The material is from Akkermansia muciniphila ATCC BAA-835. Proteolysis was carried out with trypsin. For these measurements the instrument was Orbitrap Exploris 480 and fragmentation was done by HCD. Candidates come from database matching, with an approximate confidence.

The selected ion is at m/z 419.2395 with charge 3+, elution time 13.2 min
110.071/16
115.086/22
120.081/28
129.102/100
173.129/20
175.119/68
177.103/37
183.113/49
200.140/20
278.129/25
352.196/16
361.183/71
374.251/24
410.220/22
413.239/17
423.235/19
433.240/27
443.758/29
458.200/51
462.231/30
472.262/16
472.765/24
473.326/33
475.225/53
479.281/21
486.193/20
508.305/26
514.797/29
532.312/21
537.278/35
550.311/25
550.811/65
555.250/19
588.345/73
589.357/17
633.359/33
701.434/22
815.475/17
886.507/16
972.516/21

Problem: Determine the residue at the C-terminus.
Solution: K, lysine.

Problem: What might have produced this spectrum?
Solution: QVAAANLDVARK, 90%

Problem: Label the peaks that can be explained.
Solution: y1-H2O 129.102, y5 588.345, b6-H2O 537.278, y4 473.326, y10(2+) 514.797, y8(2+) 443.758, y3 374.251, y6 701.434, y9(2+) 479.281, a2 200.140, b5-H2O 423.235, y7 815.475, prec-H2O(3+) 413.239, y8 886.507, b4-H2O 352.196

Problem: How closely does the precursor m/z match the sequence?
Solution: Calculated m/z: 419.2421; error: -6.2 ppm.

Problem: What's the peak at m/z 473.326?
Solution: m/z 473.326: y4, the last 4 residues (VARK), charge 1+.